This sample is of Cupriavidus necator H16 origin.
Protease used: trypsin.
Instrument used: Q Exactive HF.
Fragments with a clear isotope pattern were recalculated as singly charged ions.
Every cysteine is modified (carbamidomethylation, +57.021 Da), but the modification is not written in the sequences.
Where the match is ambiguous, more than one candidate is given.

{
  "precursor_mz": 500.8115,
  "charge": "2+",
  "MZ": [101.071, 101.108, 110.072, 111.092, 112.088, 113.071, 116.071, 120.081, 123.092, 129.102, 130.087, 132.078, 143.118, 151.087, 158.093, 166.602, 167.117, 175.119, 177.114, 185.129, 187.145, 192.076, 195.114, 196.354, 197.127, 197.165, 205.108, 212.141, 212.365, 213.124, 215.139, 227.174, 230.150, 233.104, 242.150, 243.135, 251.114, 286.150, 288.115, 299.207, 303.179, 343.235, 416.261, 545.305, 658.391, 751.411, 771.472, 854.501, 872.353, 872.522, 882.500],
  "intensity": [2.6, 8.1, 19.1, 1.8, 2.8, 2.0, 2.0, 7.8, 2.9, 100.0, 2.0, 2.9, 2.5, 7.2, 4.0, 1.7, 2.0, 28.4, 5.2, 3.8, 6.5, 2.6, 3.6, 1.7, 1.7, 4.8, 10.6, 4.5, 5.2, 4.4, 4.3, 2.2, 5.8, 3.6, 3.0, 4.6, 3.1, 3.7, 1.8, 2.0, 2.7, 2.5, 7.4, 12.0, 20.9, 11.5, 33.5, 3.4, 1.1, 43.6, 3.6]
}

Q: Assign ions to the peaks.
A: 101.071 -> imm Q | 101.108 -> a(1) | 112.088 -> imm R-NH3 | 158.093 -> y(1)-NH3 | 175.119 -> y(1) | 187.145 -> internal-TI-CO | 197.127 -> internal-TI-H2O | 212.141 -> b(2)-H2O | 213.124 -> b(2)-NH3 | 215.139 -> internal-TI | 227.174 -> internal-IL | 230.150 -> b(2) | 242.150 -> internal-LQ | 243.135 -> internal-LE | 286.150 -> y(2)-NH3 | 303.179 -> y(2) | 343.235 -> b(3) | 416.261 -> y(3) | 545.305 -> y(4) | 658.391 -> y(5) | 771.472 -> y(6) | 872.522 -> y(7)

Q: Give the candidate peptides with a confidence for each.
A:
1. KTILELQR	firm, 99%

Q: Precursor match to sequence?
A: Calculation gives m/z 500.8111, hence an error of +0.8 ppm.